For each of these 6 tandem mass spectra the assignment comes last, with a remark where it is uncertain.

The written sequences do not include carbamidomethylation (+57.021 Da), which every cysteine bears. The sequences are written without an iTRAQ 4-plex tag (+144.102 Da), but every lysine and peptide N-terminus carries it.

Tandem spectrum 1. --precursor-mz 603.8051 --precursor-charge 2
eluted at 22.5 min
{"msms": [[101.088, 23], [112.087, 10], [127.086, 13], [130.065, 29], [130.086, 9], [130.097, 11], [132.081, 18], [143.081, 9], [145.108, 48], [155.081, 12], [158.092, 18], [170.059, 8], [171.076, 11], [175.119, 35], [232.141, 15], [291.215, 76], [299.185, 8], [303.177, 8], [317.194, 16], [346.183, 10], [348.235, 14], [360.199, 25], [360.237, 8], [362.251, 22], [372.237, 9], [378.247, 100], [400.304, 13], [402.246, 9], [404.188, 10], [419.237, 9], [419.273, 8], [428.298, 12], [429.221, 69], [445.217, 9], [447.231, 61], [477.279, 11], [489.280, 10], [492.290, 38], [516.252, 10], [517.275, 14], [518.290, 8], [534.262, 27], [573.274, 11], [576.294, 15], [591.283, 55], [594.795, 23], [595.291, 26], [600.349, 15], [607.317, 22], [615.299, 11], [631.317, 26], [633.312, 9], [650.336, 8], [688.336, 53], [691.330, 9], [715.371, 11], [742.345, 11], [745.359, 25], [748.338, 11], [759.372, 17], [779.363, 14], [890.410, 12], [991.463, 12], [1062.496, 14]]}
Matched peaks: {"y1": 175.119, "y3": 404.188, "y4": 517.275, "y5": 631.317, "y6": 759.372, "y7": 890.410, "y8": 991.463, "b2": 317.194, "b4": 576.294, "y1-NH3": 158.092, "y6-NH3": 742.345, "b2-H2O": 299.185, "p-H2O²⁺": 594.795, "p-NH3²⁺": 595.291, "immonium R-NH3": 112.087, "tag ion": 145.108}
Putative peptide: ATMQNLNDR
Posterior probability: 99%
Modified residues: only the fixed ones
Neutral mass: 1205.596 Da

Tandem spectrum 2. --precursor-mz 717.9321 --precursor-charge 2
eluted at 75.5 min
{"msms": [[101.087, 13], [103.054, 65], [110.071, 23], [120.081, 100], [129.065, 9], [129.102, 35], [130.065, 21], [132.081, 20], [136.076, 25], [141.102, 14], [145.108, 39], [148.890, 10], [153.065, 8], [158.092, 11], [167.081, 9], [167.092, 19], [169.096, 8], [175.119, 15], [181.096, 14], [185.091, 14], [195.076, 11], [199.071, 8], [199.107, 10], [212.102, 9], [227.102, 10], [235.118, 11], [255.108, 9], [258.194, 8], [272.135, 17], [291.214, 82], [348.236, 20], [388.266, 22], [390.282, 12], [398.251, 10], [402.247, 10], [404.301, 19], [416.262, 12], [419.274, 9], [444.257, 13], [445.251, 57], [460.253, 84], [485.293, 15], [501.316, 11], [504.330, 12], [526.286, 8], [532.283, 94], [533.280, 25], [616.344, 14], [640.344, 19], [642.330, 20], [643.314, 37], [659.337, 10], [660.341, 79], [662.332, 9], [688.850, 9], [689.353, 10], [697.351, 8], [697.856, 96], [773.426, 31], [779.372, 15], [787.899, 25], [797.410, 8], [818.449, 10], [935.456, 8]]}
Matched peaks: {"y1": 291.214, "y2": 348.236, "y3": 419.274, "y7": 818.449, "b1": 258.194, "b3": 504.330, "y3-NH3": 402.247, "immonium F": 120.081, "tag ion": 145.108}
Putative peptide: LVFLGLDNAGK
Posterior probability: 60%
Neutral mass: 1433.850 Da

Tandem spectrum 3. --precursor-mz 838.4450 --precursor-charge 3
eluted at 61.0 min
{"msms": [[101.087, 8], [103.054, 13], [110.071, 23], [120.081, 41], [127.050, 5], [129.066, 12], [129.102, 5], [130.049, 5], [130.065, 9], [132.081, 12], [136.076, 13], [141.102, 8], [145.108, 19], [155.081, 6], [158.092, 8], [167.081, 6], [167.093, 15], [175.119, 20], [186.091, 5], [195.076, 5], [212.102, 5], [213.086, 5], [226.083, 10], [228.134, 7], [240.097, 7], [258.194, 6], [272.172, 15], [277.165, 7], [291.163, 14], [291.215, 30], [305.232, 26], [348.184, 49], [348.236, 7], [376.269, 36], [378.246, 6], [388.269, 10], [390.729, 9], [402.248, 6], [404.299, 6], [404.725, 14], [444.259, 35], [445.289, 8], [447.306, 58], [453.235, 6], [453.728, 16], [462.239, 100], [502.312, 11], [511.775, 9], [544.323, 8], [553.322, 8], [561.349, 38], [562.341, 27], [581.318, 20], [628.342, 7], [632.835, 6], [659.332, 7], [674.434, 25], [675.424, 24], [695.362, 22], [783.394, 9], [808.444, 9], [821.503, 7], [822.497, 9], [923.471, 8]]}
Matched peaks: {"y1": 291.215, "b1": 258.194, "b3": 444.259, "b4": 581.318, "b4²⁺": 291.163, "b5": 695.362, "b5²⁺": 348.184, "b6": 808.444, "b6²⁺": 404.725, "a4": 553.322, "immonium H": 110.071, "immonium F": 120.081, "tag ion": 145.108}
Putative peptide: LGEHNIEVLEGNEQFINAAK
Posterior probability: 90%
Modified residues: only the fixed ones
Neutral mass: 2512.313 Da

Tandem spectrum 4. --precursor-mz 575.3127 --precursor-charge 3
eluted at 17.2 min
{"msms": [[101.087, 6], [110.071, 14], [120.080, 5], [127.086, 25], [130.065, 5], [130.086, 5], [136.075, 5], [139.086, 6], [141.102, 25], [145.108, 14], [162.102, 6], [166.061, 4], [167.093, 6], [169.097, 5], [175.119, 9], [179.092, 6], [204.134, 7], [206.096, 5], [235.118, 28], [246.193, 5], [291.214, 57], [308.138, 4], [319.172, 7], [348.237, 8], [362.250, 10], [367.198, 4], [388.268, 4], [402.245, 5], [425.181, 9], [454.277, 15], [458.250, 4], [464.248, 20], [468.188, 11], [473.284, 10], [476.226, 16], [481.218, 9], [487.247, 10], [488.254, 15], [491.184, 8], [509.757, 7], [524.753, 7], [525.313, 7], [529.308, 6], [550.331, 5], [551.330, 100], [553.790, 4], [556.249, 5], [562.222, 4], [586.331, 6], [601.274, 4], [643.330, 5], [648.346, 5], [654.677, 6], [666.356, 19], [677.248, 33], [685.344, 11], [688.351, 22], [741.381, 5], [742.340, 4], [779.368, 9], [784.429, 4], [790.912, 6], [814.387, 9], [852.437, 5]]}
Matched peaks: {"y1": 175.119, "y3": 319.172, "y7": 779.368, "b6²⁺": 473.284, "immonium F": 120.080, "tag ion": 145.108}
Putative peptide: VEQATKPSFESGR
Posterior probability: 30%
Neutral mass: 1722.916 Da

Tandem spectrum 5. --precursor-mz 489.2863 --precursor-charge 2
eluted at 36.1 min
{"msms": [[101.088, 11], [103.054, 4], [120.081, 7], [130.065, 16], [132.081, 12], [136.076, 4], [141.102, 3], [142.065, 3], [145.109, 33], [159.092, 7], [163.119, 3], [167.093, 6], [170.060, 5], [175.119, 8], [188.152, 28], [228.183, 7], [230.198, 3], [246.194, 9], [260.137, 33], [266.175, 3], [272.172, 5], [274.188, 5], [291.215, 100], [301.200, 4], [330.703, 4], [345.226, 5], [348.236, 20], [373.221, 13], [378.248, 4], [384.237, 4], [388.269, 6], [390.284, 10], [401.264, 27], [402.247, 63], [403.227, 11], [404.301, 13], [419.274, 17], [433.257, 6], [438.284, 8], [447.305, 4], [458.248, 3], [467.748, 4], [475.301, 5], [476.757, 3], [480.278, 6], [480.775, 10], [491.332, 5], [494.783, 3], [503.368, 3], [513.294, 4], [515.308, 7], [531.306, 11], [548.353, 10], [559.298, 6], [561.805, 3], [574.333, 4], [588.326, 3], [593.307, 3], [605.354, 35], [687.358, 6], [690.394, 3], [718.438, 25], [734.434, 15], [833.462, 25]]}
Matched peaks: none made
Putative peptide: not identified
Neutral mass: 976.558 Da

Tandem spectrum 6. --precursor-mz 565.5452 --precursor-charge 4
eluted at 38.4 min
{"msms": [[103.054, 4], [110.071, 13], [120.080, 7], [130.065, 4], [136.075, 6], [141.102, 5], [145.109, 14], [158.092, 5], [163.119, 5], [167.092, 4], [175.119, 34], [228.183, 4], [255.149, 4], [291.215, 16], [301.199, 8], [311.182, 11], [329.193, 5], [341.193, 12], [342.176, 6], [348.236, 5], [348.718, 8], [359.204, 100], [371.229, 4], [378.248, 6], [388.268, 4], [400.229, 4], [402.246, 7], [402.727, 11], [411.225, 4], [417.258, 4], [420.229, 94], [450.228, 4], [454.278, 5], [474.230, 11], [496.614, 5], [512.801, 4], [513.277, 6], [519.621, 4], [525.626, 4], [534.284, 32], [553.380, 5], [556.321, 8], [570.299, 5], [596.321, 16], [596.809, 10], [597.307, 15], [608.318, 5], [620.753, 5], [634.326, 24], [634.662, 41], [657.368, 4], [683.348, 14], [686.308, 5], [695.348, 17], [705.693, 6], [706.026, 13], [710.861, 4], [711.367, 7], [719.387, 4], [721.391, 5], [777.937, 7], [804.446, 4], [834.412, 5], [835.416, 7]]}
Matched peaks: {"y1": 175.119, "y3": 359.204, "y4": 474.230, "y6": 686.308, "y9²⁺": 596.809, "y11²⁺": 710.861, "b5²⁺": 420.229, "b7²⁺": 534.284, "b13³⁺": 634.326, "y1-NH3": 158.092, "y3-H2O": 341.193, "y3-NH3": 342.176, "b5-H2O²⁺": 411.225, "int. GKYD": 608.318, "immonium F": 120.080, "immonium Y": 136.075, "tag ion": 145.109, "y9²⁺+i": 597.307, "b13³⁺+i": 634.662, "y11²⁺+i": 711.367}
Putative peptide: SGKYDLDFKSPDDPSR
Posterior probability: 90%
Modified residues: only the fixed ones
Neutral mass: 2258.152 Da

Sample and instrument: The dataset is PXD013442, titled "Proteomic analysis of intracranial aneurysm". Sample: Homo sapiens. Sample details: material: brain vessel tissue; groups in itraq mix: control and three intracranial aneurysm subgroups (pooled). Enzyme: trypsin. MS2 spectra: HCD, acquired on LTQ Orbitrap.